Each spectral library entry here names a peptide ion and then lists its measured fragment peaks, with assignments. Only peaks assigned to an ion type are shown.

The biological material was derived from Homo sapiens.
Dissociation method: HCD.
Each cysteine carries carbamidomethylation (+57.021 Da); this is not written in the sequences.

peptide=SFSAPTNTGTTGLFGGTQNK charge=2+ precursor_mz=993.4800
120.081; 134 <immonium F>
171.113; 108 <int(GL)>
199.107; 137 <int(PT)>
207.113; 647 <a2>
235.107; 492 <b2>
261.155; 212 <y2>
295.140; 119 <int(PTN-H2O)>
304.129; 999 <b3-H2O>
313.150; 258 <int(PTN)>
322.140; 354 <b3>
372.187; 88 <y3-NH3>
375.165; 400 <b4-H2O>
389.213; 104 <y3>
414.197; 156 <int(PTNT)>
490.265; 104 <y4>
547.283; 192 <y5>
604.305; 706 <y6>
751.371; 614 <y7>
788.387; 410 <y16-H2O++>
797.397; 886 <y16++>
824.407; 101 <y17-NH3++>
832.914; 161 <y17++>
864.459; 120 <y8>
921.477; 466 <y9>
1022.523; 371 <y10>
1123.566; 205 <y11>
1180.595; 719 <y12>
1281.644; 383 <y13>
1395.683; 212 <y14>
1576.772; 148 <y16-NH3>
1593.787; 562 <y16>
Estimated confidence: confident, 99%

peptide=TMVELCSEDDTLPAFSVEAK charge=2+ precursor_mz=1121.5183
205.101; 103 <a2>
218.150; 72 <y2>
229.118; 95 <int(VE)>
233.096; 375 <b2>
329.180; 72 <y3-H2O>
332.162; 226 <b3>
443.199; 65 <b4-H2O>
461.206; 236 <b4>
533.293; 259 <y5>
680.360; 93 <y6>
848.450; 999 <y8>
961.538; 59 <y9>
1292.630; 194 <y12>
1376.568; 64 <b12-H2O>
1508.691; 321 <y14>
1668.733; 414 <y15>
1781.805; 109 <y16>
Estimated confidence: confident, 99%